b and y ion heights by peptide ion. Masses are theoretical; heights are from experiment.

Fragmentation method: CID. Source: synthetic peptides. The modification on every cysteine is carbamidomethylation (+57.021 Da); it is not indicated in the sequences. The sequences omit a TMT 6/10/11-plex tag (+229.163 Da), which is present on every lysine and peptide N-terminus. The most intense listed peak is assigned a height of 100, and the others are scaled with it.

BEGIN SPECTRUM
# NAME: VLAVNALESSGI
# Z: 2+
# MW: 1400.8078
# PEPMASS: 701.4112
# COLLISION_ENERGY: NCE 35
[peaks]
276.155 [6] (y3+)
329.239 [6] (b1+)
363.187 [33] (y4+)
442.323 [6] (b2+)
492.230 [22] (y5+)
513.360 [11] (b3+)
605.314 [17] (y6+)
612.428 [39] (b4+)
676.351 [6] (y7+)
726.471 [11] (b5+)
790.394 [17] (y8+)
797.508 [44] (b6+)
889.463 [6] (y9+)
910.592 [67] (b7+)
960.500 [6] (y10+)
1039.635 [100] (b8+)
1073.584 [6] (y11+)
1126.667 [22] (b9+)
END SPECTRUM

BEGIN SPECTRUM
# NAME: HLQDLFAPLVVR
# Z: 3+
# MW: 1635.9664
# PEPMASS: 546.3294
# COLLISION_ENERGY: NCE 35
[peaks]
243.674 [1] (y4++)
274.187 [2] (y2+)
292.200 [34] (y5++)
304.690 [11] (b3++)
327.719 [10] (y6++)
362.203 [78] (b4++)
367.229 [5] (b1+)
373.256 [8] (y3+)
401.253 [3] (y7++)
418.745 [97] (b5++)
480.313 [5] (b2+)
486.340 [8] (y4+)
492.279 [73] (b6++)
527.798 [80] (b7++)
576.324 [2] (b8++)
579.338 [1] (y10++)
583.393 [100] (y5+)
608.372 [4] (b3+)
632.866 [3] (b9++)
654.430 [47] (y6+)
682.400 [3] (b10++)
723.399 [12] (b4+)
731.935 [1] (b11++)
801.498 [56] (y7+)
836.483 [13] (b5+)
914.582 [4] (y8+)
983.551 [5] (b6+)
1029.609 [5] (y9+)
1054.588 [8] (b7+)
END SPECTRUM

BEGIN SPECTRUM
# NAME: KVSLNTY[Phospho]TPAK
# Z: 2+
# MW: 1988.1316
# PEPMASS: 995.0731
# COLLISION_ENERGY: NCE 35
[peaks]
376.276 [68] (y1+)
447.313 [7] (y2+)
495.249 [6] (y6++)
544.366 [100] (y3+)
551.355 [2] (b6++)
587.428 [85] (b1+)
645.413 [31] (y4+)
652.328 [9] (y9++)
672.870 [2] (b7++)
686.497 [71] (b2+)
723.394 [6] (b8++)
771.920 [7] (b9++)
773.529 [29] (b3+)
807.439 [10] (b10++)
886.613 [44] (b4+)
888.443 [37] (y5+)
1000.656 [17] (b5+)
1101.703 [13] (b6+)
1103.534 [21] (y7+)
1216.618 [20] (y8+)
1303.650 [63] (y9+)
1344.733 [17] (b7+)
1402.718 [33] (y10+)
1445.781 [36] (b8+)
1542.833 [1] (b9+)
1613.870 [43] (b10+)
END SPECTRUM

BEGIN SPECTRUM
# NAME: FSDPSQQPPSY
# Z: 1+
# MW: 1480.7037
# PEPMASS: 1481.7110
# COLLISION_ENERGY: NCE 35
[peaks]
463.219 [6] (y4+)
464.271 [2] (b2+)
579.298 [47] (b3+)
763.382 [3] (b5+)
891.441 [18] (b6+)
903.421 [13] (y8+)
1018.448 [2] (y9+)
1019.500 [100] (b7+)
1116.552 [5] (b8+)
1300.637 [10] (b10+)
END SPECTRUM

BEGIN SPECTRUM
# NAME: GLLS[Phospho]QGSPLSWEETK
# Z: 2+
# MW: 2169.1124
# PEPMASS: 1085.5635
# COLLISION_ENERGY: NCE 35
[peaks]
376.276 [25] (y1+)
400.276 [17] (b2+)
477.323 [22] (y2+)
513.360 [28] (b3+)
561.306 [1] (y7++)
606.366 [22] (y3+)
609.832 [1] (y8++)
653.348 [3] (y9++)
680.358 [3] (b4+)
681.859 [1] (y10++)
735.409 [21] (y4+)
745.888 [3] (y11++)
808.417 [6] (b5+)
829.387 [9] (y12++)
865.438 [8] (b6+)
885.929 [9] (y13++)
921.488 [30] (y5+)
942.471 [10] (y14++)
952.470 [15] (b7+)
1008.520 [59] (y6+)
1049.523 [47] (b8+)
1121.604 [11] (y7+)
1162.607 [15] (b9+)
1218.657 [100] (y8+)
1249.639 [5] (b10+)
1305.689 [19] (y9+)
1362.710 [35] (y10+)
1435.718 [3] (b11+)
1490.769 [21] (y11+)
1564.761 [6] (b12+)
1657.767 [7] (y12+)
1693.804 [5] (b13+)
1770.851 [2] (y13+)
1794.851 [4] (b14+)
END SPECTRUM

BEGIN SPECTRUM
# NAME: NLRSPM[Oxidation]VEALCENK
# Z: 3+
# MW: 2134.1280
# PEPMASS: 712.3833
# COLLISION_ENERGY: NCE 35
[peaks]
307.203 [9] (b3++)
344.213 [5] (b1+)
350.719 [7] (b4++)
376.276 [39] (y1+)
390.200 [14] (y4++)
446.742 [7] (y5++)
457.297 [5] (b2+)
472.763 [9] (b6++)
482.260 [5] (y6++)
490.319 [70] (y2+)
522.297 [9] (b7++)
546.781 [5] (y7++)
586.818 [59] (b8++)
596.316 [9] (y8++)
613.398 [16] (b3+)
619.361 [59] (y3+)
622.337 [61] (b9++)
669.833 [20] (y9++)
678.879 [100] (b10++)
700.430 [41] (b4+)
718.360 [5] (y10++)
758.894 [32] (b11++)
761.876 [9] (y11++)
779.392 [86] (y4+)
797.483 [2] (b5+)
823.416 [52] (b12++)
839.926 [7] (y12++)
880.437 [39] (b13++)
892.476 [32] (y5+)
896.468 [9] (y13++)
944.518 [9] (b6+)
963.513 [39] (y6+)
1092.556 [7] (y7+)
1172.630 [5] (b8+)
1191.624 [5] (y8+)
1243.667 [9] (b9+)
1356.751 [5] (b10+)
1435.712 [5] (y10+)
END SPECTRUM

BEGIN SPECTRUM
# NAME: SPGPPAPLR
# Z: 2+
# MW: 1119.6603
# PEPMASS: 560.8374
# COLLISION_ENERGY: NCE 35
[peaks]
175.119 [9] (y1+)
288.203 [2] (y2+)
317.202 [40] (b1+)
325.703 [6] (y6++)
385.256 [5] (y3+)
402.740 [2] (y8++)
414.255 [1] (b2+)
456.293 [1] (y4+)
471.276 [14] (b3+)
553.346 [4] (y5+)
568.329 [1] (b4+)
650.398 [10] (y6+)
665.382 [1] (b5+)
707.420 [7] (y7+)
736.419 [40] (b6+)
804.473 [100] (y8+)
833.472 [2] (b7+)
946.556 [15] (b8+)
END SPECTRUM

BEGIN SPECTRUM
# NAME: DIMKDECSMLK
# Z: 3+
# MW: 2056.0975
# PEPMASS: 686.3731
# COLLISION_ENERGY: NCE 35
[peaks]
345.197 [15] (b1+)
376.276 [17] (y1+)
458.281 [7] (b2+)
473.793 [6] (b4++)
489.360 [14] (y2+)
531.307 [100] (b5++)
589.322 [5] (b3+)
595.828 [19] (b6++)
620.400 [9] (y3+)
675.844 [8] (b7++)
707.432 [11] (y4+)
719.360 [13] (b8++)
734.899 [7] (y8++)
784.880 [14] (b9++)
800.419 [13] (y9++)
841.422 [16] (b10++)
856.961 [37] (y10++)
867.463 [15] (y5+)
996.506 [31] (y6+)
1061.607 [4] (b5+)
1111.532 [5] (y7+)
1190.649 [1] (b6+)
END SPECTRUM

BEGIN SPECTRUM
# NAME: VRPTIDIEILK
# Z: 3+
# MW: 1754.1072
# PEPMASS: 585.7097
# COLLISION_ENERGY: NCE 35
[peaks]
243.174 [2] (b2++)
301.726 [1] (y3++)
366.247 [2] (y4++)
376.276 [28] (y1+)
398.766 [3] (b5++)
456.279 [100] (b6++)
480.302 [1] (y6++)
485.340 [1] (b2+)
489.360 [25] (y2+)
512.821 [16] (b7++)
536.844 [2] (y7++)
577.343 [33] (b8++)
602.444 [13] (y3+)
633.885 [23] (b9++)
635.895 [1] (y9++)
683.440 [1] (b4+)
690.427 [8] (b10++)
713.945 [2] (y10++)
731.486 [8] (y4+)
844.570 [27] (y5+)
911.551 [1] (b6+)
1024.635 [1] (b7+)
1153.678 [3] (b8+)
1266.762 [1] (b9+)
1270.782 [1] (y9+)
END SPECTRUM

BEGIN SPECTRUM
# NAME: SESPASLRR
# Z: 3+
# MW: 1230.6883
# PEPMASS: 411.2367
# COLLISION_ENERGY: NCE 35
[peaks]
175.119 [38] (y1+)
222.656 [3] (y3++)
266.172 [8] (y4++)
301.690 [10] (y5++)
317.202 [7] (b1+)
331.220 [8] (y2+)
350.217 [21] (y6++)
393.733 [100] (y7++)
444.304 [13] (y3+)
446.245 [49] (b2+)
458.254 [6] (y8++)
529.296 [93] (b8++)
531.336 [17] (y4+)
533.277 [76] (b3+)
602.373 [6] (y5+)
630.330 [2] (b4+)
699.426 [2] (y6+)
701.367 [10] (b5+)
788.399 [4] (b6+)
901.483 [4] (b7+)
END SPECTRUM

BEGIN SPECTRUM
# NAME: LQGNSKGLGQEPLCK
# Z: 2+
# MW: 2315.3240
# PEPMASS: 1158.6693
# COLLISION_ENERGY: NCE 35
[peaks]
343.254 [2] (b1+)
376.276 [9] (y1+)
471.313 [8] (b2+)
528.334 [3] (b3+)
536.306 [21] (y2+)
615.839 [3] (y9++)
642.377 [9] (b4+)
649.390 [4] (y3+)
721.430 [3] (b10++)
729.409 [7] (b5+)
746.443 [100] (y4+)
785.951 [15] (b11++)
794.468 [4] (y10++)
875.486 [11] (y5+)
891.020 [6] (b13++)
923.516 [11] (y13++)
971.035 [12] (b14++)
987.546 [22] (y14++)
1003.544 [5] (y6+)
1060.566 [30] (y7+)
1086.667 [20] (b6+)
1143.689 [11] (b7+)
1173.650 [3] (y8+)
1230.671 [24] (y9+)
1256.773 [17] (b8+)
1313.794 [6] (b9+)
1441.853 [13] (b10+)
1570.895 [38] (b11+)
1587.929 [3] (y10+)
1674.961 [2] (y11+)
1781.032 [4] (b13+)
1846.026 [2] (y13+)
1941.063 [1] (b14+)
END SPECTRUM

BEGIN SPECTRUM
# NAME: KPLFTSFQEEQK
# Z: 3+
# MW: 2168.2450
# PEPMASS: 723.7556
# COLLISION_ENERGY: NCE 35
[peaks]
294.218 [7] (b1++)
376.276 [24] (y1+)
399.286 [7] (b3++)
472.820 [28] (b4++)
504.334 [41] (y2+)
523.344 [31] (b5++)
566.860 [31] (b6++)
587.428 [34] (b1+)
633.377 [52] (y3+)
640.394 [41] (b7++)
704.424 [100] (b8++)
762.419 [62] (y4+)
768.945 [90] (b9++)
791.919 [7] (y11++)
797.565 [3] (b3+)
833.466 [62] (b10++)
890.478 [28] (y5+)
897.496 [28] (b11++)
944.633 [7] (b4+)
1037.547 [10] (y6+)
1045.681 [7] (b5+)
1124.578 [14] (y7+)
1132.713 [7] (b6+)
1225.626 [10] (y8+)
1279.781 [7] (b7+)
1582.831 [3] (y11+)
END SPECTRUM